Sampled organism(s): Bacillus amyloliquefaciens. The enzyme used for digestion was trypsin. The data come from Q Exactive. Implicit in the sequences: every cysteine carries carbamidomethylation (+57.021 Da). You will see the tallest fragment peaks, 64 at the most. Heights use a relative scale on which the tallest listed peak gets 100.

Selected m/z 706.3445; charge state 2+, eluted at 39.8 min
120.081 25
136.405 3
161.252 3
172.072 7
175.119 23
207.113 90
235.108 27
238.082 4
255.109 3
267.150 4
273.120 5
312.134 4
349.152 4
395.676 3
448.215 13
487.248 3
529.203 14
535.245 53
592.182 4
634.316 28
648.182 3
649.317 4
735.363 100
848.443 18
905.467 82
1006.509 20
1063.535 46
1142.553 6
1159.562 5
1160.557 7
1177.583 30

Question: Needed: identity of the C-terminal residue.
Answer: Arginine, written R.

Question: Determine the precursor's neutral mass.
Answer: It comes to 1410.674 Da, via (m/z − 1.00728) × 2.

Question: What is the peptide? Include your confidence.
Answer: SFNGTGITVSGTDR
Certainty: 0.99
Close rivals: none in contention

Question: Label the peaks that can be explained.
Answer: F immonium at 120.081, internal NG at 172.072, y1 at 175.119, a2 at 207.113, b2 at 235.108, y2-NH3 at 273.120, b3 at 349.152, y4 at 448.215, y5 at 535.245, y6 at 634.316, y7 at 735.363, y8 at 848.443, y9 at 905.467, y10 at 1006.509, y11 at 1063.535, y12-H2O at 1159.562, y12-NH3 at 1160.557, y12 at 1177.583

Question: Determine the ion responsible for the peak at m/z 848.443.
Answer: It is y8 at m/z 848.443: the last 8 residues (ITVSGTDR), charge 1+.